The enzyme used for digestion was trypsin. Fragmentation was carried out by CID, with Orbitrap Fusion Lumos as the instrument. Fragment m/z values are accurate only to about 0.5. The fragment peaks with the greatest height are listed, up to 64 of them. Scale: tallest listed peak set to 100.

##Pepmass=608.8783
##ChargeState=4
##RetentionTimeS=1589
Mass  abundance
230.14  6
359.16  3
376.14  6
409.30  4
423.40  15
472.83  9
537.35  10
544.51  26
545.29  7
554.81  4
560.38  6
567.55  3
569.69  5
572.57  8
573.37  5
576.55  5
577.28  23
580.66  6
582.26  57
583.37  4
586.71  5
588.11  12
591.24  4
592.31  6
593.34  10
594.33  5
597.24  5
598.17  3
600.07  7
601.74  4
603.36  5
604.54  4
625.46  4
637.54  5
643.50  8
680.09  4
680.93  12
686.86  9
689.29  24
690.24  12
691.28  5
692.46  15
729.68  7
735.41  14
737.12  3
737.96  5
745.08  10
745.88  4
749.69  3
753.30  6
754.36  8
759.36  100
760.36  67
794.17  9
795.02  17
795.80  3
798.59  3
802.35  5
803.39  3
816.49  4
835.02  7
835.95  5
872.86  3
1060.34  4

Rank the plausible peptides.
[+229.1629]-EK[+229.1629]EVESLK[+229.1629]LPSEK[+229.1629], firm

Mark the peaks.
376.14  y1 +K[+229.1629]
592.31  y3 +SE
689.29  y4 +P
802.35  y5 +L
745.08  y9²⁺
692.46  y12³⁺ +K[+229.1629]EV
423.40  b3²⁺ +[+229.1629]-EK[+229.1629]E
472.83  b4²⁺ +V
537.35  b5²⁺ +E
544.51  b8³⁺ +SLK[+229.1629]
582.26  b9³⁺ +L
690.24  y4 iso1
803.39  y5 iso1

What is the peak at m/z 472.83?
m/z 472.83 corresponds to b4²⁺, i.e. the first 4 residues (EKEV), charge 2+.

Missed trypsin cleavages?
2; cleavage was missed after K2 and K8.